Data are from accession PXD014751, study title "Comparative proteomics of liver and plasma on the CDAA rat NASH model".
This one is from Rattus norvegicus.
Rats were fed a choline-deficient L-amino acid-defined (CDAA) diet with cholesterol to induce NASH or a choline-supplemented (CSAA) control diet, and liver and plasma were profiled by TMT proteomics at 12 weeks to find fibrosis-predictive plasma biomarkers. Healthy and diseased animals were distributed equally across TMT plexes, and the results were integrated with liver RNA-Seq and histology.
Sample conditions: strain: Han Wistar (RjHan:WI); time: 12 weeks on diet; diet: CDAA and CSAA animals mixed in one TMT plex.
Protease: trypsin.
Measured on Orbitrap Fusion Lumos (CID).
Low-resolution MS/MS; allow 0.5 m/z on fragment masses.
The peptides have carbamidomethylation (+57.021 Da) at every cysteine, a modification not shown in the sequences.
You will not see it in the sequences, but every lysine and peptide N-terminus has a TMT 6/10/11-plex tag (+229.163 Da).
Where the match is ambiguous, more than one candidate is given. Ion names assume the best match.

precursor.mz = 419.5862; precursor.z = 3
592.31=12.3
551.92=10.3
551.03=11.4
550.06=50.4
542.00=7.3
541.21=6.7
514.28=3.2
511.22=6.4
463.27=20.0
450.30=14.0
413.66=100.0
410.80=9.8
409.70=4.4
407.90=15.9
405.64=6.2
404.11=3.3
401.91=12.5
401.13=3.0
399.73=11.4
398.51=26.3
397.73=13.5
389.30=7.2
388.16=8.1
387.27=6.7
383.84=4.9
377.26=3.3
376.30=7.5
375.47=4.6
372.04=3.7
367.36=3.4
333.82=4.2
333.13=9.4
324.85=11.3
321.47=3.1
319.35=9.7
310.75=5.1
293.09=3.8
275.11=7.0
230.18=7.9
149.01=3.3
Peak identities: y1 at 376.30, y2 at 463.27, y3 at 592.31, b4²⁺ at 333.13, b5²⁺ at 397.73, prec-H2O³⁺ at 413.66
Possible sequences:
* RAAHESK (confident, 98%)
Chemical formula: C48[13C]8H95N15[15N]2O15
Bond coverage: 3 of 6
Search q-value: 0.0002
Protein's organism: Rattus norvegicus
Measured neutral mass: 1255.737 Da
Order not fixed by the main ion series: R1-H4